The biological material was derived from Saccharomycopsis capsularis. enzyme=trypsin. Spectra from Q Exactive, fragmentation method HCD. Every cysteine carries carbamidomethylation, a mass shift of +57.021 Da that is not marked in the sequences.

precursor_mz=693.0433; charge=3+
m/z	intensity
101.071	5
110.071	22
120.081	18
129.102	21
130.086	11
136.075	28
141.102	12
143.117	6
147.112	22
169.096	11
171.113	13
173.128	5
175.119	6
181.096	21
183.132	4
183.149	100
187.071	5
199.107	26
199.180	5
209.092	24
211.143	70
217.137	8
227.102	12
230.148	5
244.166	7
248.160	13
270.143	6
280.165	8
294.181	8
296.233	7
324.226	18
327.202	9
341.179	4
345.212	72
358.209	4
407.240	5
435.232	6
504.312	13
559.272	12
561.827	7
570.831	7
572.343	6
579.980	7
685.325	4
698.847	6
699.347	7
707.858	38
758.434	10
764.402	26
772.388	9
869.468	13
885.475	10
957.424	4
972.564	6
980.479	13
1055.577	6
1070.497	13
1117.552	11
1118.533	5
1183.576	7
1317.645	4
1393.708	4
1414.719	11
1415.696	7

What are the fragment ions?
[(110.071, "Imm-H"), (129.102, "y1-H2O"), (130.086, "y1-NH3"), (136.075, "Imm-Y"), (143.117, "internal GI-CO"), (147.112, "y1"), (171.113, "internal GI"), (183.149, "internal PI-CO"), (199.107, "a2"), (209.092, "b2-H2O"), (211.143, "internal PI"), (227.102, "b2"), (230.148, "y2-H2O"), (248.160, "y2"), (324.226, "internal IPI"), (327.202, "y3-H2O"), (345.212, "y3"), (435.232, "internal PTVH"), (559.272, "y10++"), (572.343, "y6"), (579.980, "y16+++"), (698.847, "y13-H2O++"), (699.347, "y13-NH3++"), (707.858, "y13++"), (764.402, "y14++"), (869.468, "y16++"), (980.479, "y9"), (1117.552, "y10"), (1317.645, "y12"), (1414.719, "y13")]

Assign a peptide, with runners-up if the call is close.
EPIPILPTVHYNMGGIPTK
Posterior probability: 99%